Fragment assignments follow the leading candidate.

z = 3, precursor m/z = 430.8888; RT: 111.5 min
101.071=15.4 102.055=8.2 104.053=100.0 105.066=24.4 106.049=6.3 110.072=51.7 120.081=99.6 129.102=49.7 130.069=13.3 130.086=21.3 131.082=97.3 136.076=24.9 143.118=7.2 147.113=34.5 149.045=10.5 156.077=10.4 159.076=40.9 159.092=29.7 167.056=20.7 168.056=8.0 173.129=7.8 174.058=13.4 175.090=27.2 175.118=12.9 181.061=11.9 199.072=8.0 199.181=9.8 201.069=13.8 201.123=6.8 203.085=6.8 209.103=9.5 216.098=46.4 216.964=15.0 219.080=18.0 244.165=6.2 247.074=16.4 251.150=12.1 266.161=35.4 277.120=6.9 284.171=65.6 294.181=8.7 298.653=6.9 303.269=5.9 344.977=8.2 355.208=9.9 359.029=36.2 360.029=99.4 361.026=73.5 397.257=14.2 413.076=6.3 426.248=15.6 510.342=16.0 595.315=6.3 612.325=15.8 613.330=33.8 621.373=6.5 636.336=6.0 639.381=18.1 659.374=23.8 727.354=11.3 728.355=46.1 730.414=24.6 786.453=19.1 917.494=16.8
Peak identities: y1 +K (147.113), y2 +H (284.171), y3 +I (397.257), y4 +L (510.342), y5 +E (639.381), y6 +F (786.453), y7 +M (917.494), b2 +SA (159.076), y1-H2O (129.102), y1-NH3 (130.086), y2-H2O (266.161), y5-H2O (621.373), a2 (131.082), imm Q (101.071), imm E (102.055), imm M (104.053), imm H (110.072), imm F (120.081)
Call: SASQMFELIHK (99%)
Modifications: none
Formula: C57H91N15O17S
Theoretical neutral mass: 1289.6438 Da
Error: +0.6 ppm
Explained intensity: 46%
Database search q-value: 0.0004
Measured neutral mass: 1289.645 Da

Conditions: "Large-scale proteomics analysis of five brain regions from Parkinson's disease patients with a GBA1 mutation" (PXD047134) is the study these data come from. Sample organism: Homo sapiens. Experimental condition: material: brain tissue; clinical group: control. The digesting enzyme was trypsin. Which instrument and fragmentation? Q Exactive HF and HCD.